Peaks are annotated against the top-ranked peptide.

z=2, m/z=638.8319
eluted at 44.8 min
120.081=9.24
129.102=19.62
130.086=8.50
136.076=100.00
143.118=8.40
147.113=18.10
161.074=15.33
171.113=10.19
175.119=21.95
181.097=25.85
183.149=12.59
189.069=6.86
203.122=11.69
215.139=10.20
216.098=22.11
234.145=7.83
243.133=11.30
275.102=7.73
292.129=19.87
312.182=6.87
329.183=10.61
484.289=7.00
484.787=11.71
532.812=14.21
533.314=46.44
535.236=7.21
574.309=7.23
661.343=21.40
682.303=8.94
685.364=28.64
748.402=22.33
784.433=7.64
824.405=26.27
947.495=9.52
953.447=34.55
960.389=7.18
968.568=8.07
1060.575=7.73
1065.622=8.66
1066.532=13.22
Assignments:
147.113 → y1 +K
748.402 → y8
171.113 → b2 +LG
129.102 → y1-18
130.086 → y1-17
143.118 → a2
Peptide call: LGSDGVGAASAIMK
Estimated probability: 60%
Measured neutral mass: 1275.649 Da

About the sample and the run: Sample details: organism: Metallosphaera javensis; material: whole cells; treatment: none (host monoculture). Proteins were subjected to digestion with trypsin. Precursors were fragmented using HCD; instrument: Orbitrap Exploris 480.